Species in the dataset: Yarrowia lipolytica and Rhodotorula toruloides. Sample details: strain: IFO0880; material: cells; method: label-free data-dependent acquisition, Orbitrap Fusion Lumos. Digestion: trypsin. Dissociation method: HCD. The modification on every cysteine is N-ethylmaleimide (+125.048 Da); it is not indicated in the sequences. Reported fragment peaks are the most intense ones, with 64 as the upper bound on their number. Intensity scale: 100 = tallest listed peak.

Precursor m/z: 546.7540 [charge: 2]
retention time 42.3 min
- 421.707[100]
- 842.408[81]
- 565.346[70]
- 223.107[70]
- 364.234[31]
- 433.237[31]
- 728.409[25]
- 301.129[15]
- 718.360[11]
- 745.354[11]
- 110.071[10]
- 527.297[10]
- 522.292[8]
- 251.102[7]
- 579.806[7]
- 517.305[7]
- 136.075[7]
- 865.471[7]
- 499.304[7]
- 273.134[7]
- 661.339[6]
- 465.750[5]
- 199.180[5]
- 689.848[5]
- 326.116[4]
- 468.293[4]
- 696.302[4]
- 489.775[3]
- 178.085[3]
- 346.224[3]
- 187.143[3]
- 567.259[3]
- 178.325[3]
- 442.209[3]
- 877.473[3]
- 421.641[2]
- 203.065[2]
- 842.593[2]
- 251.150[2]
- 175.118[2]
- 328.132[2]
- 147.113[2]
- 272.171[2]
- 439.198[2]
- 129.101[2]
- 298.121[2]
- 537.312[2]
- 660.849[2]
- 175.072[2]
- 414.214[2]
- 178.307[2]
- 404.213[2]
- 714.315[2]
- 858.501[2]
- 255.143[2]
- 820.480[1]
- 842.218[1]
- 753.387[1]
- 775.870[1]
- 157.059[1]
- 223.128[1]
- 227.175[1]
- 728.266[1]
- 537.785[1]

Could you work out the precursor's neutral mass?
Multiplying (m/z − 1.00728) by 2 gives a neutral mass of 1091.493 Da.

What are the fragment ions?
y1 +K at 147.113, y3 +QE at 404.213, y5 +CL at 745.354, y6 +P at 842.408, y6++ at 421.707, b2 +SY at 251.102, y1-H2O at 129.101, a2 at 223.107, internal-PC-CO at 298.121, internal-PC at 326.116, internal-PCL at 439.198, internal-PCLQ at 567.259, internal-PCLQE at 696.302, immonium Y at 136.075

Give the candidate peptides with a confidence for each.
SYPCLQEK [0.95]

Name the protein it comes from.
Phosphotransferase (RHTO0S_06e01684g, A0A061B1B9, Rhodotorula toruloides), residues 199 to 206; number of other genes with the same peptide: 1.

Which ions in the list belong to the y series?
y1, y3, y5 and y6.

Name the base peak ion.
The annotation at m/z 421.707 is y6++, which stands for the last 6 residues (PCLQEK), charge 2+.